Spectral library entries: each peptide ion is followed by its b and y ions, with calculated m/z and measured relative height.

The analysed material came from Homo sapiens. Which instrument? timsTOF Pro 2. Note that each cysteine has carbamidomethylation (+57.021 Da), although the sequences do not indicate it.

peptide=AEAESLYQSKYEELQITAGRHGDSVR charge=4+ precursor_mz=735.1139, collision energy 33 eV
201.087; 18.2 <b2>
272.124; 35.9 <b3>
361.219; 21.4 <y3>
476.246; 18.9 <y4>
477.747; 21.0 <y9²⁺>
488.199; 25.3 <b5>
528.271; 42.0 <y10²⁺>
584.813; 73.3 <y11²⁺>
601.283; 22.1 <b6>
648.842; 45.9 <y12²⁺>
670.327; 19.2 <y6>
700.322; 17.4 <b12²⁺>
705.384; 40.2 <y13²⁺>
769.905; 100.0 <y14²⁺>
821.386; 18.2 <b14²⁺>
834.427; 27.8 <y15²⁺>
892.405; 14.2 <b8>
915.958; 33.8 <y16²⁺>
979.437; 33.4 <b9>
980.006; 30.2 <y17²⁺>
1023.522; 28.5 <y18²⁺>
1056.510; 7.8 <b19²⁺>
1087.551; 9.6 <y19²⁺>
1107.532; 21.4 <b10>
1169.083; 17.8 <y20²⁺>
1225.625; 23.8 <y21²⁺>

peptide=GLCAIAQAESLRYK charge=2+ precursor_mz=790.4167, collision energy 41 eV
310.176; 21.5 <y2>
331.143; 35.6 <b3>
402.181; 66.8 <b4>
466.277; 24.7 <y3>
515.265; 27.9 <b5>
579.361; 9.7 <y4>
586.302; 75.3 <b6>
666.393; 38.1 <y5>
714.360; 23.5 <b7>
785.397; 18.2 <b8>
795.436; 27.5 <y6>
866.473; 72.1 <y7>
994.532; 53.0 <y8>
1001.472; 11.3 <b10>
1065.569; 100.0 <y9>
1178.653; 31.6 <y10>
1249.690; 19.8 <y11>
1409.721; 25.1 <y12>
1433.721; 11.3 <b13>

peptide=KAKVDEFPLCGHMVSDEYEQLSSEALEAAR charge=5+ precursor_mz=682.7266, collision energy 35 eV
317.193; 40.7 <y3>
328.234; 47.6 <b3>
409.724; 37.2 <b7²⁺>
427.303; 37.2 <b4>
446.236; 44.8 <y4>
458.250; 78.6 <b8²⁺>
514.792; 50.3 <b9²⁺>
542.330; 6.2 <b5>
559.320; 55.9 <y5>
630.357; 100.0 <y6>
671.372; 40.7 <b6>
691.848; 44.1 <b12²⁺>
733.860; 42.1 <y13²⁺>
757.368; 43.5 <b13²⁺>
759.400; 87.6 <y7>
806.902; 32.4 <b14²⁺>
818.441; 26.9 <b7>
846.432; 65.5 <y8>
899.411; 49.7 <y16²⁺>
907.932; 82.8 <b16²⁺>
933.464; 86.9 <y9>
972.453; 60.7 <b17²⁺>
1028.578; 28.3 <b9>
1046.548; 44.8 <y10>
1053.985; 50.3 <b18²⁺>
1118.506; 16.6 <b19²⁺>
1182.535; 46.2 <b20²⁺>

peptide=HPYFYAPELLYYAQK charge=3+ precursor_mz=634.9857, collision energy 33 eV
398.182; 46.7 <b3>
509.272; 37.0 <y4>
545.251; 83.7 <b4>
672.335; 100.0 <y5>
779.351; 95.7 <b6>
779.374; 87.0 <b12²⁺>
785.419; 35.9 <y6>
898.503; 45.7 <y7>
1027.546; 23.9 <y8>

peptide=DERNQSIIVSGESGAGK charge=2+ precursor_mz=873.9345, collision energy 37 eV
419.225; 83.3 <y5>
515.221; 75.0 <b4>
643.279; 75.0 <b5>
692.321; 78.1 <y8>
791.389; 69.8 <y9>
904.473; 100.0 <y10>
956.480; 67.7 <b8>
1055.548; 49.0 <b9>

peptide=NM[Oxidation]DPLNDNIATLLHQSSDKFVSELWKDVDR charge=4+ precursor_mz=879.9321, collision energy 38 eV
262.086; 100.0 <b2>
377.113; 78.1 <b3>
389.214; 38.0 <y3>
474.165; 32.1 <b4>
504.241; 34.3 <y4>
587.249; 24.1 <b5>
632.336; 43.1 <y5>
697.359; 45.3 <y11²⁺>
761.407; 7.3 <y12²⁺>
816.319; 52.5 <b7>
818.416; 31.4 <y6>
905.952; 69.3 <y15²⁺>
931.500; 26.3 <y7>
969.981; 37.2 <y16²⁺>
1060.542; 6.6 <y8>
1147.574; 43.1 <y9>
1202.119; 41.6 <y20²⁺>
1229.089; 45.3 <b22²⁺>
1237.637; 40.1 <y21²⁺>
1351.201; 47.4 <y23²⁺>

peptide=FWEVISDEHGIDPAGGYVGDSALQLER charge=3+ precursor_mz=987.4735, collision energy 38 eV
334.155; 58.8 <b2>
417.246; 25.8 <y3>
463.198; 32.4 <b3>
544.291; 51.1 <y10²⁺>
545.304; 28.6 <y4>
562.266; 58.3 <b4>
625.822; 34.6 <y11²⁺>
654.333; 48.3 <y12²⁺>
657.312; 37.9 <b11²⁺>
658.388; 36.8 <y5>
675.350; 56.1 <b5>
714.825; 43.9 <b12²⁺>
729.425; 36.8 <y6>
762.382; 24.2 <b6>
763.352; 37.4 <b13²⁺>
766.889; 69.2 <y15²⁺>
798.870; 41.2 <b14²⁺>
816.457; 39.0 <y7>
824.402; 43.4 <y16²⁺>
827.381; 27.5 <b15²⁺>
855.892; 56.6 <b16²⁺>
931.484; 18.1 <y8>
937.423; 25.8 <b17²⁺>
986.957; 6.6 <b18²⁺>
988.506; 49.4 <y9>
1015.468; 40.6 <b19²⁺>
1042.506; 27.5 <y20²⁺>
1072.982; 65.9 <b20²⁺>
1087.574; 41.2 <y10>
1100.019; 40.1 <y21²⁺>
1116.498; 25.3 <b21²⁺>
1143.510; 35.7 <b9>
1143.535; 36.8 <y22²⁺>
1152.016; 64.3 <b22²⁺>
1200.077; 100.0 <y23²⁺>
1249.612; 51.7 <y24²⁺>
1250.638; 21.4 <y11>
1272.588; 43.9 <b24²⁺>
1307.659; 39.0 <y12>
1313.616; 25.8 <b11>
1314.133; 27.5 <y25²⁺>
1364.680; 20.3 <y13>

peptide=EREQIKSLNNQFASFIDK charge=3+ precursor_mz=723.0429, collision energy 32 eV
262.140; 71.0 <y2>
375.224; 13.6 <y3>
415.194; 35.8 <b3>
436.235; 61.1 <b7²⁺>
478.248; 56.2 <y8²⁺>
492.777; 42.0 <b8²⁺>
522.292; 27.8 <y4>
535.269; 54.9 <y9²⁺>
543.252; 76.6 <b4>
549.799; 50.6 <b9²⁺>
592.291; 82.7 <y10²⁺>
606.820; 66.7 <b10²⁺>
609.324; 51.9 <y5>
656.336; 34.0 <b5>
670.849; 61.1 <b11²⁺>
680.361; 18.5 <y6>
692.349; 32.1 <y12²⁺>
744.384; 100.0 <b12²⁺>
756.396; 68.5 <y13²⁺>
779.902; 24.1 <b13²⁺>
784.431; 40.1 <b6>
812.938; 30.9 <y14²⁺>
823.418; 34.0 <b14²⁺>
827.430; 59.9 <y7>
871.463; 31.5 <b7>
896.952; 60.5 <b15²⁺>
941.489; 46.3 <y16²⁺>
953.495; 59.3 <b16²⁺>
955.488; 72.9 <y8>
984.547; 27.1 <b8>
1011.008; 51.9 <b17²⁺>
1069.531; 21.6 <y9>
1098.590; 32.7 <b9>
1183.574; 35.2 <y10>
1340.692; 6.2 <b11>
1383.690; 11.7 <y12>

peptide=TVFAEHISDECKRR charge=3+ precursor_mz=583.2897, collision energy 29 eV
348.192; 13.4 <b3>
374.698; 38.0 <y5²⁺>
475.727; 47.5 <y7²⁺>
532.269; 51.2 <y8²⁺>
600.799; 81.6 <y9²⁺>
665.320; 40.3 <y10²⁺>
685.330; 23.6 <b6>
700.839; 98.0 <y11²⁺>
748.388; 21.3 <y5>
774.373; 100.0 <y12²⁺>
798.414; 18.7 <b7>
823.907; 29.8 <y13²⁺>
863.415; 11.5 <y6>
950.447; 15.1 <y7>
1000.473; 16.1 <b9>
1063.531; 25.2 <y8>

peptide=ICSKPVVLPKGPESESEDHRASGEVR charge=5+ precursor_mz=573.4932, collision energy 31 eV
245.128; 17.8 <b4²⁺>
274.122; 23.1 <b2>
274.187; 39.7 <y2>
456.244; 100.0 <y8²⁺>
460.251; 21.1 <y4>
489.249; 21.5 <b4>
547.283; 26.3 <y5>
578.279; 44.1 <y10²⁺>
618.321; 53.0 <y6>
621.795; 23.9 <y11²⁺>
685.370; 30.4 <b6>
686.316; 36.0 <y12²⁺>
729.832; 17.4 <y13²⁺>
774.422; 28.7 <y7>
784.439; 15.4 <b7>
794.353; 34.0 <y14²⁺>
842.880; 34.0 <y15²⁺>
871.390; 25.1 <y16²⁺>
897.523; 30.0 <b8>
911.481; 29.2 <y8>
919.472; 23.5 <b17²⁺>
935.438; 40.9 <y17²⁺>
983.964; 64.8 <y18²⁺>
1090.041; 33.6 <y20²⁺>
1179.692; 6.1 <b11>

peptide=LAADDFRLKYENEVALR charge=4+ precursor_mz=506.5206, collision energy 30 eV
288.203; 40.3 <y2>
359.240; 49.8 <y3>
371.193; 45.1 <b4>
458.309; 64.8 <y4>
587.351; 28.3 <y5>
597.319; 15.9 <b10²⁺>
695.894; 100.0 <y11²⁺>
701.394; 40.8 <y6>
769.428; 35.6 <y12²⁺>
789.389; 29.2 <b7>
826.941; 55.8 <y13²⁺>
830.437; 46.4 <y7>
884.455; 52.3 <y14²⁺>
919.973; 36.5 <y15²⁺>
924.978; 10.3 <b16²⁺>
993.500; 44.2 <y8>
1121.595; 18.0 <y9>

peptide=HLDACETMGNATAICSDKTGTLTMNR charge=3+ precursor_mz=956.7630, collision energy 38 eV
251.150; 43.2 <b2>
366.177; 58.3 <b3>
420.202; 26.6 <y3>
437.214; 25.9 <b4>
511.277; 71.9 <y9²⁺>
597.245; 53.2 <b5>
600.742; 100.0 <b11²⁺>
634.334; 42.5 <y5>
686.785; 35.3 <b13²⁺>
735.382; 25.2 <y6>
827.335; 35.3 <b7>
893.451; 36.7 <y8>
927.446; 36.7 <y17²⁺>
955.957; 41.7 <y18²⁺>
958.376; 30.9 <b8>
1129.440; 7.2 <b10>
1216.537; 23.7 <y22²⁺>
1252.056; 47.5 <y23²⁺>
1309.569; 31.7 <y24²⁺>
1347.585; 41.7 <b25²⁺>
1383.635; 74.1 <y12>
1496.720; 15.8 <y13>